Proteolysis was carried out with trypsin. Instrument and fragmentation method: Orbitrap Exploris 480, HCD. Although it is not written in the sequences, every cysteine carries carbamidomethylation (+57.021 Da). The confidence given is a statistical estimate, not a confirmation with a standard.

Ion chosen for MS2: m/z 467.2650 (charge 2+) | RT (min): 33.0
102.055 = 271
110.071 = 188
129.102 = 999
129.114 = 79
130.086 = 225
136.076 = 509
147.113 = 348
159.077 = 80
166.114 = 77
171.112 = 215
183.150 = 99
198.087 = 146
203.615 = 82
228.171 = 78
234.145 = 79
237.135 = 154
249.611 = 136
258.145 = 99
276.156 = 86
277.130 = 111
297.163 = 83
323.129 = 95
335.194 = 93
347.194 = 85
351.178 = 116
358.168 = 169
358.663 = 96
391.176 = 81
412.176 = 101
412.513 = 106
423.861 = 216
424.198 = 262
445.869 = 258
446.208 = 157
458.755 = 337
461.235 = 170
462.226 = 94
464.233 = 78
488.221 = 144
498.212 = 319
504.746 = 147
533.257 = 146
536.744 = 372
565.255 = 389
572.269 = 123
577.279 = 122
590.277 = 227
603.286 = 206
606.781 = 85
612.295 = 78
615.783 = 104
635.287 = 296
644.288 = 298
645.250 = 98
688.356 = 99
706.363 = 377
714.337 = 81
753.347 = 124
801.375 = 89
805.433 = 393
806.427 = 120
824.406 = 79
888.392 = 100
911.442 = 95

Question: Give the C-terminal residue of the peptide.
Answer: Lysine [K].

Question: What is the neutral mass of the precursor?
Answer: The value is 932.515 Da, the product of (m/z − 1.00728) and 2.

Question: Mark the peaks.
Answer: 102.055 imm E | 129.102 y1-H2O+ | 130.086 y1-NH3+ | 147.113 y1+ | 228.171 b2+ | 234.145 y2+ | 335.194 y3+ | 458.755 precursor-NH3++ | 464.233 y4+ | 688.356 y6-H2O+ | 706.363 y6+ | 805.433 y7+

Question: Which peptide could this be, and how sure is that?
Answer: {"KVEIETSK": "very high"}
Likely also present: VHNM(ox)M(ox)YENAEK, charge 3, m/z 466.53; its peaks: 237.135 b2+ | 276.156 y2+ | 347.194 y3+ | 351.178 b3+ | 461.235 y4+ | 498.212 b4+ | 590.277 y5+ | 645.250 b5+ | 753.347 y6+